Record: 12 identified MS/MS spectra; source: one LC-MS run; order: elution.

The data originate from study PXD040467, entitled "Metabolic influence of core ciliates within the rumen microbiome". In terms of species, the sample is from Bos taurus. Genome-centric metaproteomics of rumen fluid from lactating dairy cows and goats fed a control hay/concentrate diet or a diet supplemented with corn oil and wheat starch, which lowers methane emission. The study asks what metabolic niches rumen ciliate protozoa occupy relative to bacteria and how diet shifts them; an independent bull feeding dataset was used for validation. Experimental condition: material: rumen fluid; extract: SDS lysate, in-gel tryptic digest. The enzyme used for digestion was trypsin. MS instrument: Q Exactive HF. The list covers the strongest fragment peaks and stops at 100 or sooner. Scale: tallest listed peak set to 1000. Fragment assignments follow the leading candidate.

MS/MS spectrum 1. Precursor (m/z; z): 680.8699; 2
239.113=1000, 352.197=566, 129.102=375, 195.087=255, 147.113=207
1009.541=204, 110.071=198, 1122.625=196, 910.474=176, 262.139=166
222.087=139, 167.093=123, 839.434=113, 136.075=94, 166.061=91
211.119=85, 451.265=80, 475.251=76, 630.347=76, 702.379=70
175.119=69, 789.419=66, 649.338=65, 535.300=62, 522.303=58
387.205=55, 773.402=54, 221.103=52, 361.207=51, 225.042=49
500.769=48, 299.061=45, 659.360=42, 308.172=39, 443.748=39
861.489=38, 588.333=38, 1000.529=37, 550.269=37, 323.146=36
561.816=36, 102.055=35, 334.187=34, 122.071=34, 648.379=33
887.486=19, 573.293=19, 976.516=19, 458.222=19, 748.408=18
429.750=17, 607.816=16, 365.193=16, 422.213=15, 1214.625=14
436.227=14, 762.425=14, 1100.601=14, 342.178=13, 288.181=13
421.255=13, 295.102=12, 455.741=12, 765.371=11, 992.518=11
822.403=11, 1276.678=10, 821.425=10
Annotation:
- y1 +K, 147.113
- y2 +D, 262.139
- y3 +V, 361.207
- y4 +N, 475.251
- y5 +I, 588.333
- y6 +N, 702.379
- y7 +H, 839.434
- y8 +A, 910.474
- y8^2+, 455.741
- y9 +V, 1009.541
- y10 +L, 1122.625
- y10^2+, 561.816
- y11^2+ +H, 630.347
- b2 +TH, 239.113
- b3 +L, 352.197
- b4 +V, 451.265
- b5 +A, 522.303
- b6 +H, 659.360
- b7 +N, 773.402
- b7^2+, 387.205
- b8^2+ +I, 443.748
- b9 +N, 1000.529
- b9^2+, 500.769
- b11 +VD, 1214.625
- b11^2+, 607.816
- y1-18, 129.102
- y4-17, 458.222
- y7-18, 821.425
- y7-17, 822.403
- y9-17, 992.518
- b2-18, 221.103
- b3-18, 334.187
- a2, 211.119
- int. VAH, 308.172
- int. AHN, 323.146
- int. NIN, 342.178
- int. HNI, 365.193
- int. HLVA, 421.255
- int. VAHN, 422.213
- int. AHNI, 436.227
- Imm-H, 110.071
Candidate sequences: {"THLVAHNINVDK": "99%"}
Measured neutral mass: 1359.725 Da
Residues the ladder does not order: none

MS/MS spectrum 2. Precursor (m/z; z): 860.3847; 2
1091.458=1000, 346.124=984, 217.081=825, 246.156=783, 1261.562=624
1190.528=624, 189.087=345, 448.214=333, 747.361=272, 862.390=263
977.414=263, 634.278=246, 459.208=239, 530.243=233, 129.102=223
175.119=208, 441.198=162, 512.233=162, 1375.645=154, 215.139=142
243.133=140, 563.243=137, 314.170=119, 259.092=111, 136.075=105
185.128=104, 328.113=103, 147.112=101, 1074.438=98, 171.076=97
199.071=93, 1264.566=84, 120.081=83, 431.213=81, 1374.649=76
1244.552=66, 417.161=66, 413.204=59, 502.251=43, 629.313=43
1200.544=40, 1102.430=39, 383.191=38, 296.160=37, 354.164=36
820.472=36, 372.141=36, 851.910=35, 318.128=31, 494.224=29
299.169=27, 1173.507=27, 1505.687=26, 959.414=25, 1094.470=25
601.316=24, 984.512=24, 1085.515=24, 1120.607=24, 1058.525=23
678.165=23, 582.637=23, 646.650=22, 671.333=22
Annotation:
- y1 +R, 175.119
- y2 +A, 246.156
- y4 +SD, 448.214
- y5 +D, 563.243
- y6 +A, 634.278
- y7 +L, 747.361
- y8 +D, 862.390
- y9 +D, 977.414
- y10 +N, 1091.458
- y11 +V, 1190.528
- y12 +A, 1261.562
- y13 +L, 1374.649
- b2 +SE, 217.081
- b3 +E, 346.124
- b4 +L, 459.208
- b5 +A, 530.243
- b6 +V, 629.313
- y9-18, 959.414
- y10-17, 1074.438
- y11-17, 1173.507
- b2-18, 199.071
- b3-18, 328.113
- b4-18, 441.198
- b5-18, 512.233
- a2, 189.087
- a3, 318.128
- a4, 431.213
- a5, 502.251
- a6, 601.316
- int. LA, 185.128
- int. EL-28, 215.139
- int. EL, 243.133
- int. EE, 259.092
- int. ELA-18, 296.160
- int. ELA, 314.170
Candidate sequences: {"SEELAVNDDLADSDAR": "99%"}
Measured neutral mass: 1718.755 Da
Residues the ladder does not order: S1-E2, S13-D14

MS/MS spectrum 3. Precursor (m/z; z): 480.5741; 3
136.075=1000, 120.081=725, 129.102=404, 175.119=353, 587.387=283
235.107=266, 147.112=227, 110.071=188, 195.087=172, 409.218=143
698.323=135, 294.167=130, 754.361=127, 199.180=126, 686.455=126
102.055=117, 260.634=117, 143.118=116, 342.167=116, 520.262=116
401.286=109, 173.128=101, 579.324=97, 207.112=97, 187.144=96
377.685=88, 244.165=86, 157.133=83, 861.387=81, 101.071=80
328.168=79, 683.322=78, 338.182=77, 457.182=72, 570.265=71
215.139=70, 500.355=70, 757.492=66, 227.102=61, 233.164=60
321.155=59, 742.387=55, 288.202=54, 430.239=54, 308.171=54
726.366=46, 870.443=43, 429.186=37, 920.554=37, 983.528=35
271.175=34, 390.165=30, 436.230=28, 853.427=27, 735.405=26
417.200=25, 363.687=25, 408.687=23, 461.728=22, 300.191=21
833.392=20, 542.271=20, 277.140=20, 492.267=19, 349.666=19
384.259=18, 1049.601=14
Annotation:
- y1 +R, 175.119
- y2 +Y, 338.182
- y3 +A, 409.218
- y5 +VA, 579.324
- y6 +Y, 742.387
- y7 +Q, 870.443
- y8 +I, 983.528
- y8^2+, 492.267
- b4, 457.182
- b5 +I, 570.265
- b6 +Q, 698.323
- b6^2+, 349.666
- b7 +Y, 861.387
- y2-17, 321.155
- y7-17, 853.427
- a2, 235.107
- a4, 429.186
- a5, 542.271
- a7, 833.392
- int. GH, 195.087
- int. GHI, 308.171
- int. GHIQ, 436.230
- Imm-Q, 101.071
- Imm-H, 110.071
- Imm-F, 120.081
- Imm-Y, 136.075
Candidate sequences: {"DFGHIQYVAAYR": "99%"}
Measured neutral mass: 1438.700 Da
Residues the ladder does not order: D1-H4, V8-A9
Probable second peptide in the scan: RHPEYAVSVLLR, 3+, precursor 480.61. Ions: y2 288.202, b2 294.167, y3 401.286, y4 500.355, b4 520.262, y5 587.387, b5 683.322, y6 686.455, b6 754.361, y7 757.492, y8 920.554, y9 1049.601

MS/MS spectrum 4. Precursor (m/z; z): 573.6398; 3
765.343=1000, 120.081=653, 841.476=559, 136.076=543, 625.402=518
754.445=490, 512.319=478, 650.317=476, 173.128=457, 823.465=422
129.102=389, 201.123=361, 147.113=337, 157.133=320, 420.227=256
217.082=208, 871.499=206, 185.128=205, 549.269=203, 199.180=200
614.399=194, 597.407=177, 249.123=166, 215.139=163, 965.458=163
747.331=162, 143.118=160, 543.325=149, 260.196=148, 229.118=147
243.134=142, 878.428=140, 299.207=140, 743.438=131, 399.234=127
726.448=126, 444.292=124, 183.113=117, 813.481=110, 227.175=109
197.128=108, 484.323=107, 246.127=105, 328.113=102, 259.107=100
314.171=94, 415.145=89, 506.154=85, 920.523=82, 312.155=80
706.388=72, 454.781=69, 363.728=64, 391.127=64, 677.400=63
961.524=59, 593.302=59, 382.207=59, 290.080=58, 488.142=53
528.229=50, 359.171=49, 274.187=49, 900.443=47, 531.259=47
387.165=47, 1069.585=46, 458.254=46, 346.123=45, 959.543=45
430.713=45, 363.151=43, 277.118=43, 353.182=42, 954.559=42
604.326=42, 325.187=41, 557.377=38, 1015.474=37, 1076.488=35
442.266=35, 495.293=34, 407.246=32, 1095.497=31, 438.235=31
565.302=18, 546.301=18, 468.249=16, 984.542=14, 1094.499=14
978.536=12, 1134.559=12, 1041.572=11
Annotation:
- y1 +K, 147.113
- y2 +I, 260.196
- y3 +C[Carbamidomethyl], 420.227
- y4 +E, 549.269
- y5 +T, 650.317
- y6 +D, 765.343
- y7 +L, 878.428
- y8 +S, 965.458
- y9 +E, 1094.499
- b3 +IRE, 399.234
- b4 +L, 512.319
- b5 +L, 625.402
- b6 +E, 754.445
- b7 +S, 841.476
- b8 +L, 954.559
- b9 +D, 1069.585
- y1-18, 129.102
- y4-18, 531.259
- y6-18, 747.331
- y7-18^2+, 430.713
- y9-18, 1076.488
- b3-17, 382.207
- b4-17, 495.293
- b7-18, 823.465
- a4, 484.323
- a5, 597.407
- a6, 726.448
- a7, 813.481
- int. SL-28, 173.128
- int. SL-18, 183.113
- int. LL-28, 199.180
- int. SL, 201.123
- int. EL-28, 215.139
- int. ES, 217.082
- int. LL, 227.175
- int. LD, 229.118
- int. EL, 243.134
- int. EC[Carbamidomethyl], 290.080
- int. DTE-18, 328.113
- int. DTE, 346.123
- int. TEC[Carbamidomethyl], 391.127
- int. DTEC[Carbamidomethyl], 506.154
Candidate sequences: {"IRELLESLDTEC[Carbamidomethyl]IK": "99%"}
Measured neutral mass: 1717.898 Da
Residues the ladder does not order: I1-E3

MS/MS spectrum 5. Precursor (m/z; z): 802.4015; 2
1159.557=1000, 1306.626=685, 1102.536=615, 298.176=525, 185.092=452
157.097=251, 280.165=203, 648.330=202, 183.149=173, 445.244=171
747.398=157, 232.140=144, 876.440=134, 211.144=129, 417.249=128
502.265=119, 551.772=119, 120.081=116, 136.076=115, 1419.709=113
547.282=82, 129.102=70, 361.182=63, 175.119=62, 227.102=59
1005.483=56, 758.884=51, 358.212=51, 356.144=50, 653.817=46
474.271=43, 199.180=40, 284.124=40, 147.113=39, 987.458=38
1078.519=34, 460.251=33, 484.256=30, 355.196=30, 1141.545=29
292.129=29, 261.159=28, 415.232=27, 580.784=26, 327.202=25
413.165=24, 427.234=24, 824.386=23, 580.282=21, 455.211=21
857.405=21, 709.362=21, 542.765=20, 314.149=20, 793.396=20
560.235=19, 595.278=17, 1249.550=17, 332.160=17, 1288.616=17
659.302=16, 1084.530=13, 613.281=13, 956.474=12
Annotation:
- y1 +R, 175.119
- y2 +G, 232.140
- y3 +E, 361.182
- y4 +V, 460.251
- y5 +S, 547.282
- y6 +T, 648.330
- y7 +V, 747.398
- y8 +E, 876.440
- y9 +E, 1005.483
- y10 +P, 1102.536
- y10^2+, 551.772
- y11 +G, 1159.557
- y11^2+, 580.282
- y12 +F, 1306.626
- y12^2+, 653.817
- y13 +I, 1419.709
- y14^2+ +P, 758.884
- b2 +SP, 185.092
- b3 +I, 298.176
- b4 +F, 445.244
- b5 +G, 502.265
- b8 +PEE, 857.405
- b9 +V, 956.474
- y10-18, 1084.530
- y10-18^2+, 542.765
- y11-18, 1141.545
- y12-18, 1288.616
- b3-18, 280.165
- b4-18, 427.234
- b5-18, 484.256
- a2, 157.097
- a4, 417.249
- a5, 474.271
- precursor-18^2+, 793.396
- int. PI-28, 183.149
- int. PI, 211.144
- int. PE, 227.102
- int. IF, 261.159
- int. GPE, 284.124
- int. PEE, 356.144
- int. PIF, 358.212
- int. GPEE, 413.165
- int. PIFG, 415.232
- int. PEEV, 455.211
- Imm-F, 120.081
- y11^2+ 13C, 580.784
Candidate sequences: {"SPIFGPEEVTSVEGR": "99%"}
Measured neutral mass: 1602.788 Da
Residues the ladder does not order: none

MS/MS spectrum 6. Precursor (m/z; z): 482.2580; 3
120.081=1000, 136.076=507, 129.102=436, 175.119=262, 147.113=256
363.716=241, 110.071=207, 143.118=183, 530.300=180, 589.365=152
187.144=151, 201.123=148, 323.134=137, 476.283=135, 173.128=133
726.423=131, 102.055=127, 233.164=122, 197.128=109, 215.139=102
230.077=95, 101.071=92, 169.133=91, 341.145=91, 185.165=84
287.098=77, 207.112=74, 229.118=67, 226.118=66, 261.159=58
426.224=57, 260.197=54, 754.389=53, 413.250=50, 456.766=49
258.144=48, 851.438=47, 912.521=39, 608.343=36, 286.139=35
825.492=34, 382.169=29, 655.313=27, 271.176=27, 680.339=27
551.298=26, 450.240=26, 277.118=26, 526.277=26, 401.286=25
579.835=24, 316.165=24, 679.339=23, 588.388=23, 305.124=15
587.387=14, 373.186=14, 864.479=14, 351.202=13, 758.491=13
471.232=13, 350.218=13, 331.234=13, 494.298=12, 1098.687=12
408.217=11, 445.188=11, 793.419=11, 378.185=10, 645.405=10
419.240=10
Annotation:
- y1 +R, 175.119
- y4 +TSL, 476.283
- y5 +I, 589.365
- y6 +H, 726.423
- y6^2+, 363.716
- y7 +V, 825.492
- y7^2+, 413.250
- y8 +S, 912.521
- y8^2+, 456.766
- y9^2+ +F, 530.300
- y10^2+ +V, 579.835
- y11^2+ +G, 608.343
- b2 +DN, 230.077
- b3 +G, 287.098
- y2-17, 271.176
- int. SL-28, 173.128
- int. IT-28, 187.144
- int. IT-18, 197.128
- int. SL, 201.123
- int. IT, 215.139
- int. VHI, 350.218
- int. FSVH, 471.232
- Imm-H, 110.071
- Imm-F, 120.081
Candidate sequences: {"DNGVFSVHITSLR": "99%"}
Measured neutral mass: 1443.752 Da
Residues the ladder does not order: D1-N2, T10-L12

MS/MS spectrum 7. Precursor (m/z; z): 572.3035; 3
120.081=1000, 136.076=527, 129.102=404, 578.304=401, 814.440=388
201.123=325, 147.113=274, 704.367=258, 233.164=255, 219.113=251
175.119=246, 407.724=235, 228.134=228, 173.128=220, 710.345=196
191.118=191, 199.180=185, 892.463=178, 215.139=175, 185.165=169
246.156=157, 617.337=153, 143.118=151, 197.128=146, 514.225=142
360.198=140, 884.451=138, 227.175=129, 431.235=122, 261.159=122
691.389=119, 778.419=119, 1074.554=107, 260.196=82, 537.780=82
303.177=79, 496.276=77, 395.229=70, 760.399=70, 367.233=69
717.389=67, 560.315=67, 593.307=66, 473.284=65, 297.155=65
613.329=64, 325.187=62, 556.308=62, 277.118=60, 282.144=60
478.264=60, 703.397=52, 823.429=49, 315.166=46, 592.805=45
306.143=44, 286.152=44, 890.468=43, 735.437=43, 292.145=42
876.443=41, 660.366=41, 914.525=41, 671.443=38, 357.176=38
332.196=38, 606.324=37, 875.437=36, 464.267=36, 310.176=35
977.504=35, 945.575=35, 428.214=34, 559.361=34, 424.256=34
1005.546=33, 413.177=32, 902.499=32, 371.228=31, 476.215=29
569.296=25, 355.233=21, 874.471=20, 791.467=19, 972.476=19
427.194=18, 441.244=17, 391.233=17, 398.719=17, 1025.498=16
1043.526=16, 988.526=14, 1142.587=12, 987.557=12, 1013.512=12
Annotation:
- y1 +R, 175.119
- y2 +Q, 303.177
- y3 +G, 360.198
- y4 +L, 473.284
- y5 +S, 560.315
- y6 +G, 617.337
- y7 +S, 704.367
- y9 +SV, 890.468
- y10 +S, 977.504
- y11 +P, 1074.554
- y11^2+, 537.780
- y2-17, 286.152
- y12-18^2+, 592.805
- b3-17, 282.144
- b4-17, 395.229
- b5-17, 496.276
- y12-18^2+ 13C, 593.307
Candidate sequences: {"QAVLTQPSSVSGSLGQR": "90%"}
Measured neutral mass: 1713.889 Da
Residues the ladder does not order: Q1-Q6, S9-V10

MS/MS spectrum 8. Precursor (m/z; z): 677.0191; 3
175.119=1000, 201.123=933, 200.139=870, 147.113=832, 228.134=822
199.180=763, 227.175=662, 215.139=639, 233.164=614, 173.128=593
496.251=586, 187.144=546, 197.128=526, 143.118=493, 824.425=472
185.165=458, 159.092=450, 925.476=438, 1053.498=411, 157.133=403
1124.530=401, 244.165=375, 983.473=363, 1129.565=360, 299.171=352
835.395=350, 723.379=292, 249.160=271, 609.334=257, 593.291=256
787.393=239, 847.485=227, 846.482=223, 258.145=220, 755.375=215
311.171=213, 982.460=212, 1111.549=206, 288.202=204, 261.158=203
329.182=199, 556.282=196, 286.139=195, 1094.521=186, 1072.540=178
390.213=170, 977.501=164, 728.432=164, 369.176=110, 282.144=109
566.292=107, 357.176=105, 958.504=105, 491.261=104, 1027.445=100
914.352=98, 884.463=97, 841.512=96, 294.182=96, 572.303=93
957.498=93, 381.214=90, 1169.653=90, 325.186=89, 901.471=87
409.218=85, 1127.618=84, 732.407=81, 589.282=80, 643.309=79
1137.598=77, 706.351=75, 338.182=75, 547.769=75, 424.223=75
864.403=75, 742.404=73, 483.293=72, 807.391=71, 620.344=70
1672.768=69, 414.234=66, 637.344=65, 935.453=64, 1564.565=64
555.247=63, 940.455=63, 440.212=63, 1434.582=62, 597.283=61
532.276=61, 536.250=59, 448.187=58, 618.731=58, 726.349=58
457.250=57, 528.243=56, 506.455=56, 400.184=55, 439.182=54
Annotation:
- y1 +R, 175.119
- y2 +Y, 338.182
- y3 +A, 409.218
- y4 +S, 496.251
- y5 +L, 609.334
- y6 +N, 723.379
- y7 +T, 824.425
- y8 +T, 925.476
- y9 +F, 1072.540
- y10 +G, 1129.565
- b6, 572.303
- b8 +SQ, 787.393
- b10 +LG, 957.498
- y6-17, 706.351
- y7-17, 807.391
- y10-18, 1111.549
- y10-18^2+, 556.282
- int. QLG, 299.171
- int. ISQ-18, 311.171
- int. ISQ, 329.182
- b10 13C, 958.504
Candidate sequences: {"DKGASISQLGFTTNLSAYR": "99%"}
Measured neutral mass: 2028.035 Da
Residues the ladder does not order: D1-I6, S7-Q8

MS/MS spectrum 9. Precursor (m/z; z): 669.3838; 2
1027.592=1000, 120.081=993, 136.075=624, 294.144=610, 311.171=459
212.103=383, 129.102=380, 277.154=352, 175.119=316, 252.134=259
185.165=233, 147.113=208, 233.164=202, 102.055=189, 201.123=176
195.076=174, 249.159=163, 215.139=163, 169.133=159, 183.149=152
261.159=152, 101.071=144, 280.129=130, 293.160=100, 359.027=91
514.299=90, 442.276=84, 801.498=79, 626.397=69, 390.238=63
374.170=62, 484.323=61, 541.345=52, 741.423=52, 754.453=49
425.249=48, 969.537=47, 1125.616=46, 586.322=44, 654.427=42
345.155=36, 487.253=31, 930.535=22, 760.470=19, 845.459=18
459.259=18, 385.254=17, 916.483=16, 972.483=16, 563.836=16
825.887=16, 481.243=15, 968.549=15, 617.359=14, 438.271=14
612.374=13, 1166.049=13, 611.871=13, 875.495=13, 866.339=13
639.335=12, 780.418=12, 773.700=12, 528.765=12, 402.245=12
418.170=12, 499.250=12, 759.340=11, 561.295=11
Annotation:
- y1 +R, 175.119
- y3 +PI, 385.254
- y4 +G, 442.276
- y5 +V, 541.345
- y6 +L, 654.427
- y7 +F, 801.498
- y8 +E, 930.535
- y9 +P, 1027.592
- y9^2+, 514.299
- y10^2+ +V, 563.836
- b2 +NP, 212.103
- b3 +V, 311.171
- y4-17, 425.249
- b2-17, 195.076
- b3-18, 293.160
- b3-17, 294.144
- int. FL-28, 233.164
- int. FL, 261.159
- int. PEF, 374.170
- int. PEFL, 487.253
- int. PEFLV, 586.322
- Imm-E, 102.055
- Imm-F, 120.081
Candidate sequences: {"NPVPEFLVGPIR": "99%"}
Measured neutral mass: 1336.753 Da
Residues the ladder does not order: N1-P2, P10-I11

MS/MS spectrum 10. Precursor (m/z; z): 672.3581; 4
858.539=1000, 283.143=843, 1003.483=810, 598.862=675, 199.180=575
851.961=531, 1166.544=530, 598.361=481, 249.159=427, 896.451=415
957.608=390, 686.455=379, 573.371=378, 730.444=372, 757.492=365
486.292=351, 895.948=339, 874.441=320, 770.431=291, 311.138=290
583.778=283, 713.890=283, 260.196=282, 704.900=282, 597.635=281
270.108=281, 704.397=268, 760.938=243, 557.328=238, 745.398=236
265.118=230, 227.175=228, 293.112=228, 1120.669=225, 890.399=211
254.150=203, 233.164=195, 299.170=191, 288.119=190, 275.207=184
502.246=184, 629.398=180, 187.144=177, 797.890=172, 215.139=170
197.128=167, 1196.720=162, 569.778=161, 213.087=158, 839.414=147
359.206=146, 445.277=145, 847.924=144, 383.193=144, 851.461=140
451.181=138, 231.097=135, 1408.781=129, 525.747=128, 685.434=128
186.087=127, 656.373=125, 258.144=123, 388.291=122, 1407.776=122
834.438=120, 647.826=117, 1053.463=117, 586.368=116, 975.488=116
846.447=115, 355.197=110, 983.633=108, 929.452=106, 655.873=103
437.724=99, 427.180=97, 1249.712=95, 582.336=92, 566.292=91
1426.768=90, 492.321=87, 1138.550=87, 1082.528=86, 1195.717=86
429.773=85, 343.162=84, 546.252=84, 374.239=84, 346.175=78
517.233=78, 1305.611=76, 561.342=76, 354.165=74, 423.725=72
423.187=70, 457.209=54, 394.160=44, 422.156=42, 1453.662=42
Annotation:
- y2 +KK, 275.207
- y3 +L, 388.291
- y5 +AN, 573.371
- y6 +I, 686.455
- y7 +A, 757.492
- y8 +T, 858.539
- y8^2+, 429.773
- y9 +V, 957.608
- y10 +Y, 1120.669
- y11 +E, 1249.712
- y13 +GT, 1407.776
- y13^2+, 704.397
- y14^2+ +L, 760.938
- b6, 582.336
- b7 +Y, 745.398
- b8 +E, 874.441
- b8^2+, 437.724
- b9 +E, 1003.483
- b9^2+, 502.246
- b10 +Y, 1166.544
- b10^2+, 583.778
- a8, 846.447
- a9, 975.488
- a10, 1138.550
- int. GTE-18, 270.108
- int. GTE, 288.119
- int. IAN, 299.170
- int. TYE, 394.160
- int. YEE, 422.156
- int. GTEY, 451.181
- y13^2+ 13C, 704.900
- y13 13C, 1408.781
Candidate sequences: {"LGGRPTYEEYLGTEYVTAIANLKK": "99%"}
Measured neutral mass: 2685.403 Da
Residues the ladder does not order: L1-T6, G12-T13, A20-N21

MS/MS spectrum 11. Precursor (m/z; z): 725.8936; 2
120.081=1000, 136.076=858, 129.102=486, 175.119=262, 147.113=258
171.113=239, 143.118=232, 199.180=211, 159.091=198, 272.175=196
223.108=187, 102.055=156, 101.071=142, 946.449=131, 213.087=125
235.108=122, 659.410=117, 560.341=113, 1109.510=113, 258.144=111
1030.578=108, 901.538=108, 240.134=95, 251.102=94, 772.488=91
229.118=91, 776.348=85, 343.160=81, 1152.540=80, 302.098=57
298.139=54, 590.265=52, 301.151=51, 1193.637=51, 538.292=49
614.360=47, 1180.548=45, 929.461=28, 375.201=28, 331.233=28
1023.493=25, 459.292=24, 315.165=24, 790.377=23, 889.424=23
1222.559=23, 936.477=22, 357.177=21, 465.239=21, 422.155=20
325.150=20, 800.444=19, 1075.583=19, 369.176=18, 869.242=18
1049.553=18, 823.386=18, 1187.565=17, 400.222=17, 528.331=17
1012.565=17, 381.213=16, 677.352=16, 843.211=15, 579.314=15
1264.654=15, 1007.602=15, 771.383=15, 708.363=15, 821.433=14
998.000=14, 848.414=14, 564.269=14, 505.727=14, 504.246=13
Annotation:
- y1 +K, 147.113
- y3 +AL, 331.233
- y4 +Q, 459.292
- y5 +T, 560.341
- y6 +V, 659.410
- y7 +I, 772.488
- y8 +E, 901.538
- y9 +E, 1030.578
- y10 +Y, 1193.637
- b2 +GL, 171.113
- b3 +S, 258.144
- y1-18, 129.102
- y9-18, 1012.565
- b3-18, 240.134
- a2, 143.118
- int. TQA, 301.151
- int. YEE, 422.155
- Imm-Q, 101.071
- Imm-E, 102.055
- Imm-Y, 136.076
Candidate sequences: {"GLSYEEIVTQALK": "99%"}
Measured neutral mass: 1449.773 Da
Residues the ladder does not order: G1-L2, A11-L12

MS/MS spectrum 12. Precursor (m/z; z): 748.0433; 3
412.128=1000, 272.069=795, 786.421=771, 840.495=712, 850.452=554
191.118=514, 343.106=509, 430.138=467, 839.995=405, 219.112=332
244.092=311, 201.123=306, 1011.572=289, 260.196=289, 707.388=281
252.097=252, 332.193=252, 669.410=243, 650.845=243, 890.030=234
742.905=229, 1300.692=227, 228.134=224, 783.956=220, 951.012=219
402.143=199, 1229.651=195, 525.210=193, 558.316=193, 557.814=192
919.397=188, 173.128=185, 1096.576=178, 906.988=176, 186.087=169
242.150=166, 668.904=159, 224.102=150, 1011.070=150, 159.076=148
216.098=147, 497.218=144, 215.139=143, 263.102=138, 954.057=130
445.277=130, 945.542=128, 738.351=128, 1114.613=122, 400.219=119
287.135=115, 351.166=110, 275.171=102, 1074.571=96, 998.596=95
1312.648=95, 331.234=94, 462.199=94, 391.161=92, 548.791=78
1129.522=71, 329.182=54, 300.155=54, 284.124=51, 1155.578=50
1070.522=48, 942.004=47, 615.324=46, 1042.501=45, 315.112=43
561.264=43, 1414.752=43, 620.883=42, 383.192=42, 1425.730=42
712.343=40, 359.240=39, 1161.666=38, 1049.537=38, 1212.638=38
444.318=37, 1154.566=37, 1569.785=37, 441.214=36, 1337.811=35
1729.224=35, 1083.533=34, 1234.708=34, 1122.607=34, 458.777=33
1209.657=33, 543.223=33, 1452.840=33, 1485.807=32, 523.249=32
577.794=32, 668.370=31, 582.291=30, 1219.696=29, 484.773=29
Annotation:
- y2 +LK, 260.196
- y3 +A, 331.234
- y4 +L, 444.318
- y10, 1114.613
- y10^2+, 557.814
- y11 +D, 1229.651
- y11^2+, 615.324
- y12 +A, 1300.692
- y12^2+, 650.845
- y13^2+ +I, 707.388
- y14^2+ +A, 742.905
- y15^2+ +S, 786.421
- y16^2+ +Q, 850.452
- y17^2+ +L, 906.988
- b2 +[Gln->pyro-Glu]-QC[Carbamidomethyl], 272.069
- b3 +A, 343.106
- b4 +S, 430.138
- b5 +L, 543.223
- y18-17^2+, 942.004
- b4-18, 412.128
- b5-18, 525.210
- a3, 315.112
- a4, 402.143
- int. AS, 159.076
- int. SL-28, 173.128
- int. SL, 201.123
- int. QS, 216.098
- int. LQ, 242.150
- int. QSA, 287.135
- int. IAD, 300.155
- int. SLQ, 329.182
- int. ASLQ, 400.219
- y10^2+ 13C, 558.316
Candidate sequences: {"[Gln->pyro-Glu]-QC[Carbamidomethyl]ASLQSAIADAEQRGELALK": "99%"}
Measured neutral mass: 2241.108 Da
Residues the ladder does not order: Q1-C2, A12-E17, L20-K21